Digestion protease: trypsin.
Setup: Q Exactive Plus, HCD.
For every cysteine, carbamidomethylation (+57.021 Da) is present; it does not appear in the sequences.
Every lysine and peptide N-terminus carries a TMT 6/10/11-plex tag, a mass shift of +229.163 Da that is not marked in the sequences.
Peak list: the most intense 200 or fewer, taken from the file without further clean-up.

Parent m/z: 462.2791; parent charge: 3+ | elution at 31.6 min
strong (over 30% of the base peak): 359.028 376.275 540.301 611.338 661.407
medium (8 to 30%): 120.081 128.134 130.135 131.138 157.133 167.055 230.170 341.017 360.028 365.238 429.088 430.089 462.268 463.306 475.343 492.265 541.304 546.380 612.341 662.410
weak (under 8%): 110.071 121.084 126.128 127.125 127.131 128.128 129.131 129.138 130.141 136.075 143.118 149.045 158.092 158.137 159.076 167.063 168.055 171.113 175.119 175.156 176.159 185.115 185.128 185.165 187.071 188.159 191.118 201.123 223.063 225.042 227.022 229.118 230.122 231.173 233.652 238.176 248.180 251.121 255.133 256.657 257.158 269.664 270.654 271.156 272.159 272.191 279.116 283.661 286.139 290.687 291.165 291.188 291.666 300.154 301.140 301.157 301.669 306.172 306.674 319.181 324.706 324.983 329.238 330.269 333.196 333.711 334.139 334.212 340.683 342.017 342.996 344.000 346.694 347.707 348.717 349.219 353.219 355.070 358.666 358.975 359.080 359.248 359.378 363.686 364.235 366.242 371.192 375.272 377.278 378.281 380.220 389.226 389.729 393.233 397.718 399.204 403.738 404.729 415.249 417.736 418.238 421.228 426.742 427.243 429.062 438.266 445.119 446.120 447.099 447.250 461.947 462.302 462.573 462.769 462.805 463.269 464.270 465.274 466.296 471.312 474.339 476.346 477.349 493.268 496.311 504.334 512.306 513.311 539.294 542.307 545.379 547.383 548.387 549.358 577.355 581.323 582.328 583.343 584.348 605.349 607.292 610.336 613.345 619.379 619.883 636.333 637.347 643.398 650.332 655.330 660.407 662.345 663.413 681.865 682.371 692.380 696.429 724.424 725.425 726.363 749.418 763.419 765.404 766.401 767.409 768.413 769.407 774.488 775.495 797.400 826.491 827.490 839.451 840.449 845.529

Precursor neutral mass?
First m/z − 1.00728, then × 3: 1383.815 Da.

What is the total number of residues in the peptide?
Number of residues: 8.

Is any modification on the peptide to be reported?
No modification to report.

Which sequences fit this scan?
FYAIDAVK
Certainty: very high

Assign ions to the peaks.
120.081,F immonium
121.084,F immonium isotope
126.128,reporter ion
127.125,reporter ion
127.131,reporter ion
128.128,reporter ion
128.134,reporter ion
129.131,reporter ion
129.138,reporter ion
130.135,reporter ion
130.141,reporter ion
131.138,reporter ion
136.075,Y immonium
143.118,int(AV-CO)
157.133,int(AI-CO)
158.137,int(AI-CO) isotope
159.076,int(DA-CO)
171.113,int(AV)
185.128,int(AI)
187.071,int(DA)
201.123,int(ID-CO)
229.118,int(ID)
230.122,int(ID) isotope
230.170,cleaved tag
231.173,cleaved tag isotope
238.176,y2^2+
286.139,int(DAV)
300.154,int(AID)
301.157,int(AID) isotope
359.248,y1-NH3
371.192,int(AIDA)
376.275,y1
377.278,y1 isotope
378.281,y1 2nd isotope
475.343,y2
476.346,y2 isotope
477.349,y2 2nd isotope
512.306,a2
513.311,a2 isotope
540.301,b2
541.304,b2 isotope
542.307,b2 2nd isotope
546.380,y3
547.383,y3 isotope
548.387,y3 2nd isotope
583.343,a3
584.348,a3 isotope
611.338,b3
612.341,b3 isotope
613.345,b3 2nd isotope
643.398,y4-H2O
661.407,y4
662.410,y4 isotope
663.413,y4 2nd isotope
696.429,a4
724.424,b4
725.425,b4 isotope
774.488,y5
775.495,y5 isotope
839.451,b5
840.449,b5 isotope
845.529,y6

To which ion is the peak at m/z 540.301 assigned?
m/z 540.301 is identified as b2, representing the first 2 residues (FY), charge 1+.

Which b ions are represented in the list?
b2, b3, b4 and b5.